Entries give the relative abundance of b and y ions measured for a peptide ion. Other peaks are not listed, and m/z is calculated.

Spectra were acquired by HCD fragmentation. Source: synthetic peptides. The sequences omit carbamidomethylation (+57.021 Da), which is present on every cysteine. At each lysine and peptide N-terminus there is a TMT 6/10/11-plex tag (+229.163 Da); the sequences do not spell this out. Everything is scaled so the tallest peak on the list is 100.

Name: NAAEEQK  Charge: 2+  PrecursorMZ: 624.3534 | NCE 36
344.213 69 b1
376.276 50 y1
415.250 64 b2
486.287 27 b3
504.334 55 y2
615.330 100 b4
633.377 53 y3
744.373 47 b5
762.419 17 y4
833.457 55 y5
904.494 23 y6

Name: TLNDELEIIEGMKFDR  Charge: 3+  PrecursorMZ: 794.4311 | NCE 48
175.119 93 y1
290.146 8 y2
331.218 68 b1
444.302 32 b2
491.771 9 y6++
558.345 27 b3
612.834 2 y8++
669.376 1 y9++
673.372 100 b4
794.472 4 y4
802.414 74 b5
915.498 19 b6
925.513 2 y5
982.534 12 y6
1044.541 22 b7
1111.577 7 y7
1157.625 2 b8
1224.661 7 y8
1337.745 3 y9
1466.787 1 y10

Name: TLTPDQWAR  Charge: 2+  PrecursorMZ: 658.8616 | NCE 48
175.119 100 y1
246.156 16 y2
331.218 80 b1
432.235 10 y3
444.302 60 b2
545.350 65 b3
560.294 68 y4
675.321 3 y5
757.429 33 b5
772.374 10 y6
873.421 3 y7
885.488 4 b6
986.505 3 y8

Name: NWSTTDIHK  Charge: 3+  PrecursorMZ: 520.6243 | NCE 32
257.171 100 y2++
313.713 43 y3++
344.213 6 b1
371.226 6 y4++
376.276 63 y1
421.750 4 y5++
472.274 2 y6++
513.335 64 y2
515.790 1 y7++
530.292 9 b2
592.799 4 b8++
608.830 2 y8++
617.324 13 b3
626.419 8 y3
718.372 10 b4
741.446 7 y4
819.420 4 b5
842.493 3 y5
934.447 76 b6
943.541 1 y6
1030.573 1 y7
1047.531 15 b7

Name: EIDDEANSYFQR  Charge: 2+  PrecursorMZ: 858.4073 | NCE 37
175.119 71 y1
303.178 15 y2
359.213 100 b1
450.246 12 y3
472.297 25 b2
587.324 61 b3
613.309 12 y4
700.341 15 y5
702.351 84 b4
814.384 11 y6
831.393 64 b5
885.421 40 y7
902.430 53 b6
1014.464 77 y8
1016.473 32 b7
1103.505 31 b8
1129.491 62 y9
1244.518 30 y10
1266.569 10 b9
1357.602 31 y11
1413.637 4 b10
1541.696 18 b11

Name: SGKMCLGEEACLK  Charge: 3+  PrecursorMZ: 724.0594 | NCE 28
317.202 17 b1
366.244 17 b3++
376.276 100 y1
431.765 17 b4++
489.360 50 y2
511.780 42 b5++
568.322 25 b6++
596.833 25 b7++
649.390 50 y3
661.354 67 b8++
720.428 58 y4
725.875 75 b9++
731.482 8 b3
761.394 25 b10++
841.409 25 b11++
849.470 33 y5
927.488 8 y12++
978.513 25 y6
1022.553 8 b5
1035.534 50 y7
1148.618 17 y8
1308.649 8 y9
1450.743 8 b9

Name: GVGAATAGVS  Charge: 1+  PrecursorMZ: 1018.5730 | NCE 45
287.192 100 b1
386.260 39 b2
443.282 90 b3
514.319 64 b4
585.356 29 b5
686.403 9 b6
757.441 4 b7
814.462 5 b8

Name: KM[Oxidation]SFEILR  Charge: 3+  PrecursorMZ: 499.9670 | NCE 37
175.119 100 y1
288.203 4 y2
294.218 13 b1++
367.735 3 b2++
401.287 27 y3
411.251 4 b3++
484.786 6 b4++
530.330 7 y4
549.307 57 b5++
605.849 19 b6++
662.391 6 b7++
677.398 31 y5
764.430 19 y6
1097.607 1 b5

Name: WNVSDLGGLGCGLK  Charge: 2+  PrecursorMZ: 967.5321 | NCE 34
376.276 67 y1
416.250 39 b1
489.360 9 y2
530.292 48 b2
546.381 30 y3
629.361 42 b3
706.412 12 y4
716.393 16 b4
763.433 41 y5
831.420 100 b5
876.517 10 y6
933.539 20 y7
944.504 30 b6
990.560 49 y8
1001.525 16 b7
1058.547 17 b8
1103.644 64 y9
1171.631 13 b9
1218.671 14 y10
1305.703 39 y11
1388.683 5 b11
1404.772 14 y12
1445.704 9 b12
1518.815 19 y13
1558.789 10 b13

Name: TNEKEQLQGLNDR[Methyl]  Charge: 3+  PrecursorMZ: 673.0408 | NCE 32
189.135 100 y1
304.162 3 y2
331.218 8 b1
418.204 3 y3
445.261 4 b2
466.284 10 b4++
530.806 29 b5++
574.303 9 b3
588.310 13 y5
594.835 33 b6++
651.377 31 b7++
715.406 27 b8++
716.369 11 y6
722.409 14 y10++
743.917 12 b9++
786.931 3 y11++
800.459 7 b10++
829.453 6 y7
843.952 7 y12++
857.480 5 b11++
914.994 44 b12++
957.511 4 y8
1086.554 2 y9

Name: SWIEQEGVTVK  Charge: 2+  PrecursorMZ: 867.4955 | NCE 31
317.202 45 b1
376.276 92 y1
475.344 31 y2
503.282 67 b2
576.392 80 y3
616.366 72 b3
675.460 18 y4
732.482 93 y5
745.408 85 b4
861.524 63 y6
873.467 61 b5
989.583 68 y7
1002.509 85 b6
1059.531 41 b7
1118.625 100 y8
1158.599 65 b8
1231.710 54 y9
1259.647 39 b9
1358.715 32 b10
1417.789 41 y10

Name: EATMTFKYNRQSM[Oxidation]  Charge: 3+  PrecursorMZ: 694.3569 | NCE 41
166.053 33 y1
253.085 14 y2
359.213 100 b1
430.250 49 b2
531.298 78 b3
634.360 92 b7++
662.338 47 b4
715.891 22 b8++
763.386 34 b5
772.913 39 b9++
850.963 6 b10++
910.454 14 b6

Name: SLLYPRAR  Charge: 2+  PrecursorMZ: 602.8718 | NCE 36
175.119 100 y1
246.156 24 y2
317.202 43 b1
402.257 9 y3
430.286 39 b2
480.297 38 b6++
499.310 23 y4
515.816 12 b7++
543.370 67 b3
662.373 15 y5
706.434 74 b4
775.457 19 y6
888.541 16 y7
959.588 17 b6

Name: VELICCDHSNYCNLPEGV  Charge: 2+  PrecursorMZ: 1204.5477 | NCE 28
329.239 3 b1
401.203 29 y4
458.281 4 b2
514.287 6 y5
571.365 2 b3
684.449 5 b4
729.339 4 b10++
788.361 2 y7
810.871 7 b11++
844.480 1 b5
890.886 9 b12++
947.908 47 b13++
951.424 1 y8
1004.450 100 b14++
1052.976 4 b15++
1117.498 13 b16++
1119.538 6 b7
1146.008 4 b17++
1256.596 5 b8
1289.558 2 y11
1343.629 2 b9
1457.672 3 b10
1620.735 3 b11